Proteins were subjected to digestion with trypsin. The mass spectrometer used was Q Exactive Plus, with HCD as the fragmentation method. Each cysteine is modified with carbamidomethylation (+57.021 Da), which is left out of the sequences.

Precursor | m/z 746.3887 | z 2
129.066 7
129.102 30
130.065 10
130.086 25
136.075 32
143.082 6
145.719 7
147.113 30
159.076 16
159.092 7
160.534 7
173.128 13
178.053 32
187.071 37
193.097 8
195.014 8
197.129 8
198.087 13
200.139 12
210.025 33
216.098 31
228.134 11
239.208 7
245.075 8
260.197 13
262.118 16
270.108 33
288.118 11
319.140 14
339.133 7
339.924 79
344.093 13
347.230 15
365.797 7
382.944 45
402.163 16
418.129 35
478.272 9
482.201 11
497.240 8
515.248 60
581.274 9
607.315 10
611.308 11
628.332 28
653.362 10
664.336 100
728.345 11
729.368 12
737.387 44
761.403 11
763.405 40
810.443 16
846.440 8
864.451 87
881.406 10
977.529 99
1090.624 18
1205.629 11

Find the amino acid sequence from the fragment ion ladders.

The precursor's neutral mass is 1490.763 Da, given m/z 746.3887 and charge 2+.

The y series is read from the C-terminus and starts from water plus a proton (19.018):
y1 147.113: +128.095 = K
y2 260.197: +113.084 = L/I
y3 347.230: +87.033 = S
y4 478.272: +131.042 = M
y5 607.315: +129.043 = E
y6 664.336: +57.021 = G
y7 763.405: +99.069 = V
y8 864.451: +101.046 = T
y9 977.529: +113.078 = L/I
y10 1090.624: +113.095 = L/I
From the last y ion to the whole peptide (MH+): 401.15 = residues left unassigned

Stepping through the b ions from the N-terminus, beginning from a proton (1.007):
b 187.071: +186.064 = a gap that could be W, or A + D, or E + G
b 288.118: +101.047 = T
b 402.163: +114.045 = N
b 515.248: +113.085 = L/I
b 628.332: +113.084 = L/I

Putting the steps together: {186.064}TNLLTVGEMSLK. This is not a full sequence. Each L may be isoleucine.

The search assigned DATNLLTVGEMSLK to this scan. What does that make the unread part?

DA accounts for the 186.064 gap (calc. 186.064).
Total: 1490.765 Da calculated, 1490.763 Da from the precursor.

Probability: 99%
Interpreted peaks:
| m/z | ion |
|---|---|
| 129.102 | y1-H2O |
| 130.086 | y1-NH3 |
| 147.113 | y1 |
| 159.076 | a2 |
| 187.071 | b2 |
| 198.087 | TN-H2O internal |
| 200.139 | NL-CO internal |
| 216.098 | TN internal |
| 228.134 | NL internal |
| 260.197 | y2 |
| 270.108 | b3-H2O |
| 288.118 | b3 |
| 347.230 | y3 |
| 402.163 | b4 |
| 478.272 | y4 |
| 497.240 | b5-H2O |
| 515.248 | b5 |
| 607.315 | y5 |
| 611.308 | b6-NH3 |
| 628.332 | b6 |
| 653.362 | y12^2 |
| 664.336 | y6 |
| 737.387 | parent-H2O^2 |
| 763.405 | y7 |
| 810.443 | b8-H2O |
| 846.440 | y8-H2O |
| 864.451 | y8 |
| 977.529 | y9 |
| 1090.624 | y10 |